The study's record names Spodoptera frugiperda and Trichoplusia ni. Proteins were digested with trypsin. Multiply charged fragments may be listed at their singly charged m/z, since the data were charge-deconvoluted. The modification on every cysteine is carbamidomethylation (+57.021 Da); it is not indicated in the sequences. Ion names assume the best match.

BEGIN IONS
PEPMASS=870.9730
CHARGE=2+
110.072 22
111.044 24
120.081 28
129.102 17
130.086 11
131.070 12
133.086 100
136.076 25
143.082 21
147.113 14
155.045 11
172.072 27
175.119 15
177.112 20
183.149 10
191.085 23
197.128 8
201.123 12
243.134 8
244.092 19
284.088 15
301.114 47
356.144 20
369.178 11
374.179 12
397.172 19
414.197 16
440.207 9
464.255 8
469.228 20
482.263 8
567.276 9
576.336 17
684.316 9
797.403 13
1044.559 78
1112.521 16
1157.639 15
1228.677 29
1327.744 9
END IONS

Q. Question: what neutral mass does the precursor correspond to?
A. Mass (neutral) 1739.931 Da, computed as (m/z − 1.00728) × 2.

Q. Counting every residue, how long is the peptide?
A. Number of residues: 16.

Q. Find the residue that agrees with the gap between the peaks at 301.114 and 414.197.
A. The step is 113.083; leucine or isoleucine (L/I) has residue mass 113.084 and matches it.

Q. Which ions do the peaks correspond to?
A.
y1	147.113
y5	576.336
y9	1044.559
y10	1157.639
y11	1228.677
y12	1327.744
b2	172.072
b3	301.114
b4	414.197
y1-H2O	129.102
y1-NH3	130.086
b2-NH3	155.045
b3-NH3	284.088
b4-NH3	397.172
b6-NH3	567.276
internal-PEE	356.144
internal-LPEE	469.228
internal-PEEITN	684.316

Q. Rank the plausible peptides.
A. GNELVALPEEITNLTK, 99%

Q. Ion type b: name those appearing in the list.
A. b2, b3 and b4.

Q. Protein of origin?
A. SFRICE_013403 (SFRICE_013403, A0A2H1WEC8, Spodoptera frugiperda), residues 147 to 162 (not unique: other genes encoding it, 1).